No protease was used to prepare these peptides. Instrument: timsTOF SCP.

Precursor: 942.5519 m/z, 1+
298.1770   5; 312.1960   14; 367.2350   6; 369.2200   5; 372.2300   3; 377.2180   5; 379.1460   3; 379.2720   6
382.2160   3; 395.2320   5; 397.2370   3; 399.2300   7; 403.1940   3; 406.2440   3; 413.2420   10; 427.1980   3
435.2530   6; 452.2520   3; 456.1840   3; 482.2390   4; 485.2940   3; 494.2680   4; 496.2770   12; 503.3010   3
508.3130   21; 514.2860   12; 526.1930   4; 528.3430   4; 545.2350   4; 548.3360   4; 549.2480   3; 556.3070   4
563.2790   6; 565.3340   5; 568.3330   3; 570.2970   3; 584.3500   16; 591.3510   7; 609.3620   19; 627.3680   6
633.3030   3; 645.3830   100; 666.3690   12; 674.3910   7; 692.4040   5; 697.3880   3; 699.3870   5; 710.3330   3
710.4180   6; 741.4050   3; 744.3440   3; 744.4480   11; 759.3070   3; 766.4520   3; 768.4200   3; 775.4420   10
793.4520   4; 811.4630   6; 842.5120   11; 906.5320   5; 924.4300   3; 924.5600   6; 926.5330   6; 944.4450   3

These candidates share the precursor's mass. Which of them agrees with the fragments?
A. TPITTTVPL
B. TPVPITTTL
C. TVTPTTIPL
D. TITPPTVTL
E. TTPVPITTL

Final answer: B, TPVPITTTL.

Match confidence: very high, 99%
Interpreted peaks: 435.25 = y4; 548.34 = y5; 645.38 = y6; 744.45 = y7; 298.18 = b3; 395.23 = b4; 508.31 = b5; 609.36 = b6; 710.42 = b7; 811.46 = b8; 627.37 = y6-H2O; 377.22 = b4-H2O; 591.35 = b6-H2O; 692.40 = b7-H2O; 793.45 = b8-H2O; 367.24 = a4; 924.56 = precursor-H2O; 312.20 = int PIT; 413.24 = int PITT; 514.29 = int PITTT